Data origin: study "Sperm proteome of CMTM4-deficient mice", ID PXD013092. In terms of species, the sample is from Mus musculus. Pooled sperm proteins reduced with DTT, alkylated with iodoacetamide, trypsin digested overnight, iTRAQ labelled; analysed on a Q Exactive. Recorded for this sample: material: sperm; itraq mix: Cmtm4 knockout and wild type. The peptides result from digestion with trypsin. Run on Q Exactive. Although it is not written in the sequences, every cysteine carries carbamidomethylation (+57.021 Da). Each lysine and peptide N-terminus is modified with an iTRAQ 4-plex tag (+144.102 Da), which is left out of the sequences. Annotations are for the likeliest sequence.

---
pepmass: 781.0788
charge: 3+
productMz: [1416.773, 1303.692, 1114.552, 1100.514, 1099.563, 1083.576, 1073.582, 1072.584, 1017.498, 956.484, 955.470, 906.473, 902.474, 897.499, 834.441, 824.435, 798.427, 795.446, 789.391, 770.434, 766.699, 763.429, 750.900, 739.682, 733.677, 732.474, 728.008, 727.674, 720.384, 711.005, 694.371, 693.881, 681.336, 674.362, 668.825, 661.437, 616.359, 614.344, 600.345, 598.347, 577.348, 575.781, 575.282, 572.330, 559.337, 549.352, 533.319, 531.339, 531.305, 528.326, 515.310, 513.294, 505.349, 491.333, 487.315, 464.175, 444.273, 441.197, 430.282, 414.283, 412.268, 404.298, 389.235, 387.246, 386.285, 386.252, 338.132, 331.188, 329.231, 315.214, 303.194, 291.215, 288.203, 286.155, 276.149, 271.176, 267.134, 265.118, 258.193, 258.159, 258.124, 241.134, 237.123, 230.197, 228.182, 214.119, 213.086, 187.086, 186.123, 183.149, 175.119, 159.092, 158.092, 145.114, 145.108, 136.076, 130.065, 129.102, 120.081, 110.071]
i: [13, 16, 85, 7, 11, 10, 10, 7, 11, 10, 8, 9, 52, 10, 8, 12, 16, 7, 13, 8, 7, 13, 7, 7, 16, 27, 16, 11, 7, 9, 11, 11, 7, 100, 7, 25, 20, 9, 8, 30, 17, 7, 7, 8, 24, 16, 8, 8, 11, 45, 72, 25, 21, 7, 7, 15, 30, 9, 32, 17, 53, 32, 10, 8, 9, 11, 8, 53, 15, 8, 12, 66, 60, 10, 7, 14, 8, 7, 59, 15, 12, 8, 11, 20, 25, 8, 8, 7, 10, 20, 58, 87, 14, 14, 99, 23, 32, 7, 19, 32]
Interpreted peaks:
ion	m/z
y1	175.12
y2	288.20
y5	674.36
y6	789.39
y7	902.47
y8	1017.50
y9	1114.55
y10^2	693.88
y11^2	750.90
y12^2	824.44
y14^2	956.48
b1	331.19
b3	531.31
b4	694.37
b6	955.47
b7^2	614.34
b9^2	720.38
b11^2	834.44
y1-NH3	158.09
y2-NH3	271.18
b3-H2O	513.29
a1	303.19
internal PDID	441.20
imm. F	120.08
imm. Y	136.08
imm. W	159.09
intact tag	145.11
First choice: WVTYFNKPDIDAWELR, probability 99%
PTMs: only the fixed ones | Elemental formula: C106[13C]6H161N25[15N]2O28 | Explained intensity: 41% | Cleavages seen: 13 of 15 | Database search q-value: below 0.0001 | From protein: Cytochrome c oxidase subunit 5A, mitochondrial (Cox5a, P12787) | Residues: 52-67 | Taxon: Mus musculus | Observed mass: 2340.215 Da | Residues whose order the peaks leave open: A12-E14